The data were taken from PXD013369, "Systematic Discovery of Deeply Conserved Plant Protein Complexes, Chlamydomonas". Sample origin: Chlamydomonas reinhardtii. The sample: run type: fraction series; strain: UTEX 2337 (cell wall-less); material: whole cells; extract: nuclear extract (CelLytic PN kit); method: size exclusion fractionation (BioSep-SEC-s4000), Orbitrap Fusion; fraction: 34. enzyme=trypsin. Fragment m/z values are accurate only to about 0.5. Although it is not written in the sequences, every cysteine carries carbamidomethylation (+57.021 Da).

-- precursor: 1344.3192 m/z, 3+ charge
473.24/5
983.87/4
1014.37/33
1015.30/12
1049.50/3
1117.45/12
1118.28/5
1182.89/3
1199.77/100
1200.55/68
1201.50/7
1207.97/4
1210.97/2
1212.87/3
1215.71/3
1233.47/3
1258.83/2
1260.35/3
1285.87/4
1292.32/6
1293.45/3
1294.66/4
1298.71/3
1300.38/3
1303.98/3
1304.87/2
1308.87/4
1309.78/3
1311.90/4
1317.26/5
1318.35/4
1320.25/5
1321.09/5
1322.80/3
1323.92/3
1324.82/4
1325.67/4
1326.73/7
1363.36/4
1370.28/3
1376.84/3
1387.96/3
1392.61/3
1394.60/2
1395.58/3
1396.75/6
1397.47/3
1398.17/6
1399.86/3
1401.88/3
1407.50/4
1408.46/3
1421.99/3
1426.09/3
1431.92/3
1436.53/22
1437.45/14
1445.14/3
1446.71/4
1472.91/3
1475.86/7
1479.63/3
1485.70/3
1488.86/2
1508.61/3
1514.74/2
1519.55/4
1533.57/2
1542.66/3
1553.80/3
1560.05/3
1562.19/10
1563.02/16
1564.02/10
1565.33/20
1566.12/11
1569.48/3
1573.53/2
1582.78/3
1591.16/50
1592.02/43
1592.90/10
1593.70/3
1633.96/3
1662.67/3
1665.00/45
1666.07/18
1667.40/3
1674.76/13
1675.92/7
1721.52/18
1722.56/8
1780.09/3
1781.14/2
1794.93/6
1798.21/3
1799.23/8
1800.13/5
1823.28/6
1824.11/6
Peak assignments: no ion series assigned
Best hit: no peptide assigned